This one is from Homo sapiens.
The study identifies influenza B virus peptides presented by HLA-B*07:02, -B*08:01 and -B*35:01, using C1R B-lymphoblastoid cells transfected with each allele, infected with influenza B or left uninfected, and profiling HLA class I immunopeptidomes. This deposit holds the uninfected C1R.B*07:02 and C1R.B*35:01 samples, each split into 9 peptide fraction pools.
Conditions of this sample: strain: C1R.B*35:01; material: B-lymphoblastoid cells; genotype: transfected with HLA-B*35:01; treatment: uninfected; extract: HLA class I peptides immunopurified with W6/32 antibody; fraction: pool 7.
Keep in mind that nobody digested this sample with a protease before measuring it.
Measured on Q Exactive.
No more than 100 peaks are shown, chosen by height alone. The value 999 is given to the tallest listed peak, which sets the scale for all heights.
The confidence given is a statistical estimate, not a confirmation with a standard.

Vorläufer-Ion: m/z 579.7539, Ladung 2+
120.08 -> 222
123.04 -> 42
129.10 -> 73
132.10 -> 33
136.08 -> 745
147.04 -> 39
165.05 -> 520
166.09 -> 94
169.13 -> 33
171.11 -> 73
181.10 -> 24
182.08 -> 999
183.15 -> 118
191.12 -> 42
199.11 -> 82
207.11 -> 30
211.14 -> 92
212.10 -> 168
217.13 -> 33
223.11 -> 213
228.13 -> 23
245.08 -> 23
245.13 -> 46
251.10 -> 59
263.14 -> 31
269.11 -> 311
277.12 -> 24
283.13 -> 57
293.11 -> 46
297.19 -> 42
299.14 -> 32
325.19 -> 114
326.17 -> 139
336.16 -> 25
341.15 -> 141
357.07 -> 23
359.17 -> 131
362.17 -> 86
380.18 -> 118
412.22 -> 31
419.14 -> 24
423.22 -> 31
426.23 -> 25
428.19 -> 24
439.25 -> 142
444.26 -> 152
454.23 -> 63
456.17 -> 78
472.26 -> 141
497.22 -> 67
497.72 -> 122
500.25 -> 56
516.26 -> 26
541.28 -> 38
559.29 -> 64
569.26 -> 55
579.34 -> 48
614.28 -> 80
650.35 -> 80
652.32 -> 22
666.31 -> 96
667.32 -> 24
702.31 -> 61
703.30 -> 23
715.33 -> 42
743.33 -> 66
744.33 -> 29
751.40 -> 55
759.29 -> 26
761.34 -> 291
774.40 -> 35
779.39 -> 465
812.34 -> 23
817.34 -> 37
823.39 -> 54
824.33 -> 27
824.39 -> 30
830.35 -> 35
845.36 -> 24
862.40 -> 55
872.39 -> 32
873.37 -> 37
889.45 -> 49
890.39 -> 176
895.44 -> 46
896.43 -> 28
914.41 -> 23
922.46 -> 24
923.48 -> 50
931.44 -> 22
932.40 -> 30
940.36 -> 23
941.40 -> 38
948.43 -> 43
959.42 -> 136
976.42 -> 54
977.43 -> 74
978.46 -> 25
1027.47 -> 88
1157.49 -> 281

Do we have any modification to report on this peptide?
No.

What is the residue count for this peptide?
Number of residues: 10.

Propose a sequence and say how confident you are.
{"FPNISSDESY": 0.98}

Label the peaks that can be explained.
182.08: y1, 136.08: imm(Y), 269.11: y2, 761.34: b7, 890.39: b8, 444.26: a4, 472.26: b4, 359.17: b3, 325.19: PNI internal, 614.28: PNISSD internal, 743.33: b7-H2O, 559.29: b5, 251.10: y2-H2O, 862.40: a8, 245.13: b2, 541.28: b5-H2O, 873.37: b8-NH3, 217.13: a2, 412.22: PNIS internal, 419.14: SSDE internal

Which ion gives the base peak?
Identity of m/z 182.08: y1 - the last residue (Y), charge 1+.